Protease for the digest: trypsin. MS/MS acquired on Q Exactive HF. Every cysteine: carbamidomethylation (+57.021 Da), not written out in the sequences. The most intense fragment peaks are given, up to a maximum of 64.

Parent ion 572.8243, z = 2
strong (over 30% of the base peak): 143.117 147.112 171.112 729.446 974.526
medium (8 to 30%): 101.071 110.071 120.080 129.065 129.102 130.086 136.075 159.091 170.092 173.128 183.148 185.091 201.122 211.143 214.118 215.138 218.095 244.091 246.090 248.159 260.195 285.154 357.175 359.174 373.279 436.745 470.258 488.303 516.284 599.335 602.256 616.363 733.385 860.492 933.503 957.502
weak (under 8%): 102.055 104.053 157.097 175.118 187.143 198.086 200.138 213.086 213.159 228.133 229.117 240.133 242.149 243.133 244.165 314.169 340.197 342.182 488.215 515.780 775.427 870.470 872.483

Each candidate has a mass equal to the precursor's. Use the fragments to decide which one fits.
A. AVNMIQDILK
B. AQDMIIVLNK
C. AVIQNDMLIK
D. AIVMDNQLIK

The answer is A, AVNMIQDILK.

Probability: 99%
Marked peaks: 101.071 = immonium Q, 104.053 = immonium M, 129.102 = y1-H2O, 130.086 = y1-NH3, 143.117 = a2, 147.112 = y1, 171.112 = b2, 201.122 = int DI-CO, 214.118 = int VN, 218.095 = int NM-CO, 229.117 = int DI, 242.149 = int IQ, 244.091 = int QD, 246.090 = int NM, 260.195 = y2, 285.154 = b3, 357.175 = int IQD, 359.174 = int NMI, 373.279 = y3, 470.258 = int IQDI, 488.215 = int MIQD, 488.303 = y4, 599.335 = y5-NH3, 616.363 = y5, 729.446 = y6, 860.492 = y7, 957.502 = y8-NH3, 974.526 = y8